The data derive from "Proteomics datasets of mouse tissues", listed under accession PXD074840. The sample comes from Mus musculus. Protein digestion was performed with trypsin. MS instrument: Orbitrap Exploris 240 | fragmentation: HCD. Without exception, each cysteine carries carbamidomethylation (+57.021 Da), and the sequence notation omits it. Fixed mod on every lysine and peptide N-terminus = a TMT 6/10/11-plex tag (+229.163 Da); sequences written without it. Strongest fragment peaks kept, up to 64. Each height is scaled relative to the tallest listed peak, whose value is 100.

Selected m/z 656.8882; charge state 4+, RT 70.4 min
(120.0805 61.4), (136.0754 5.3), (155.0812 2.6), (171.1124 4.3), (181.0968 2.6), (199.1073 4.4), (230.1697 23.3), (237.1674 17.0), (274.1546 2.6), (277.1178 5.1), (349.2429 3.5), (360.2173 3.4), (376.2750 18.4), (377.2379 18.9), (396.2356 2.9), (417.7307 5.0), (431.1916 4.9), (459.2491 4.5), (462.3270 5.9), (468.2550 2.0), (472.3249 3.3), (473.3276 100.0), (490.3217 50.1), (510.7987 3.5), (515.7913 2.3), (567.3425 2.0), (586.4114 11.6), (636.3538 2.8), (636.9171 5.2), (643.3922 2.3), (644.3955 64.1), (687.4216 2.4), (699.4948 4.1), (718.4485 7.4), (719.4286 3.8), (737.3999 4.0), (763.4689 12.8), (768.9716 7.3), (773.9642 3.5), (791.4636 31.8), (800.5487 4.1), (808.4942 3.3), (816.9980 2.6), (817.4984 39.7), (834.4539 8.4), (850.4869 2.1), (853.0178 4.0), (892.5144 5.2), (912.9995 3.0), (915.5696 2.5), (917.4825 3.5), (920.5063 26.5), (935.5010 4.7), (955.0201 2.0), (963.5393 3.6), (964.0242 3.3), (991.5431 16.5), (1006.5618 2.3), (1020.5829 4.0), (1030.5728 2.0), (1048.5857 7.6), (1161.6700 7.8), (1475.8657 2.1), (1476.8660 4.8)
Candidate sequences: {"FLPGFEAPTYKDTLLPK": 0.99}
Error: +0.1 ppm | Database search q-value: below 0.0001 | Taxon: Mus musculus | Precursor neutral mass: 2623.524 Da | Order taken from the database: P3-G4
Identified fragments: Imm-F 120.0805, Imm-Y 136.0754, internal PG 155.0812, internal PT-CO 171.1124, internal PT-H2O 181.0968, internal PT 199.1073, cleaved tag 230.1697, y2++ 237.1674, internal FE 277.1178, a1 349.2429, y1 376.2750, b1 377.2379, internal PGFE 431.1916, a2 462.3270, y2 473.3276, b2 490.3217, y3 586.4114, internal YKD 636.3538, y7++ 636.9171, b4 644.3955, internal KDTL 687.4216, y4 699.4948, y8++ 718.4485, internal PTYK 719.4286, internal TYKD 737.3999, a5 763.4689, y9++ 768.9716, b5 791.4636, y5 800.5487, y10-H2O++ 808.4942, y10++ 817.4984, internal PTYKD 834.4539, y11++ 853.0178, a6 892.5144, b12++ 912.9995, y6 915.5696, b6 920.5063, internal PTYKDT 935.5010, b7 991.5431